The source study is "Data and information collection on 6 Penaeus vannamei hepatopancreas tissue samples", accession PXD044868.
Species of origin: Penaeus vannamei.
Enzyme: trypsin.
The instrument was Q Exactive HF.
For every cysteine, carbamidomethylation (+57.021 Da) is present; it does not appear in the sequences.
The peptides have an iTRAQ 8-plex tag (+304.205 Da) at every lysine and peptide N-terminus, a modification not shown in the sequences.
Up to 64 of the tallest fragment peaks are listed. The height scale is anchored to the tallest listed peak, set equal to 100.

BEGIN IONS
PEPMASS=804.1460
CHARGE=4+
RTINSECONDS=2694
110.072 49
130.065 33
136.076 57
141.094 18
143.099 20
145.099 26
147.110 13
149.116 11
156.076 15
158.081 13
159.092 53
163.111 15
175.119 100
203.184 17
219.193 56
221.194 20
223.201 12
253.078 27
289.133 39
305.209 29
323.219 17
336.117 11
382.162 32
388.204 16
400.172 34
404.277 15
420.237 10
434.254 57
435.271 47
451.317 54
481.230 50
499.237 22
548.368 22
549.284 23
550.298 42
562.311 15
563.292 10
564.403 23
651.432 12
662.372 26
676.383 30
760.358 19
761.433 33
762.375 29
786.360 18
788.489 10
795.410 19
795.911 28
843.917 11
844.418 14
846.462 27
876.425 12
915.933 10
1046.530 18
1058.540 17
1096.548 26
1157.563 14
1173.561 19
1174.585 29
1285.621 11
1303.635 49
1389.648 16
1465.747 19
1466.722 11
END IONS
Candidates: {"EDIVYGDWTSGPDSDGTYYHSLK": 0.99}
Modified residues: only the fixed ones | Matched intensity: 30% | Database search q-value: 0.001 | Measured neutral mass: 3212.555 Da | Order taken from the database: Y5-D7, W8-T9, S10-G11, P12-Y19
Fragment ions: Imm-H = 110.072, Imm-Y = 136.076, Imm-W = 159.092, tag ion = 305.209, int YGD = 336.117, b1 = 434.254, y1 = 451.317, b2 = 549.284, y2 = 564.403, y3 = 651.432, b3 = 662.372, b4 = 761.433, y4 = 788.489, y12++ = 843.917, y12++ isotope = 844.418, y14++ = 915.933, b7 = 1096.548